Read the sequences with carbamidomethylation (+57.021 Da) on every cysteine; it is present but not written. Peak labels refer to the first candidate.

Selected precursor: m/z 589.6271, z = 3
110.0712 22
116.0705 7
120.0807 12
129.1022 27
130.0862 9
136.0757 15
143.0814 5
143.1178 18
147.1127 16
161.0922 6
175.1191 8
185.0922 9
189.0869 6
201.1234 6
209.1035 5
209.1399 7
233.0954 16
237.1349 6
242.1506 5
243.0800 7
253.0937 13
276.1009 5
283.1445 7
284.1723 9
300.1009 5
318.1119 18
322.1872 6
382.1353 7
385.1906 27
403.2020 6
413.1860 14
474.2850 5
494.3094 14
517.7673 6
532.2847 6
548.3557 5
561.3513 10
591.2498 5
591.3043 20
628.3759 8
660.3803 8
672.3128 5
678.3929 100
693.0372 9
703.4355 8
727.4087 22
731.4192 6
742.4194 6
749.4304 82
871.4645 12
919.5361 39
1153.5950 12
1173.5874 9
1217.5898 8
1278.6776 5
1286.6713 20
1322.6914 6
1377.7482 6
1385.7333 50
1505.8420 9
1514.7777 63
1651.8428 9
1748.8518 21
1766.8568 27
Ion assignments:
y1+	175.1191
y9+	1173.5874
y10+	1286.6713
y11+	1385.7333
y12+	1514.7777
y13+	1651.8428
b2+	253.0937
b3+	382.1353
imm(H)	110.0712
Best hit: DHEVIVIEENEERR, probability 50%
Neutral mass: 1765.859 Da

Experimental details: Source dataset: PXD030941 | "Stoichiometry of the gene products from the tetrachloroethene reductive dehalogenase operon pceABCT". Cleavage enzyme: trypsin. Source instrument: Orbitrap Exploris 480.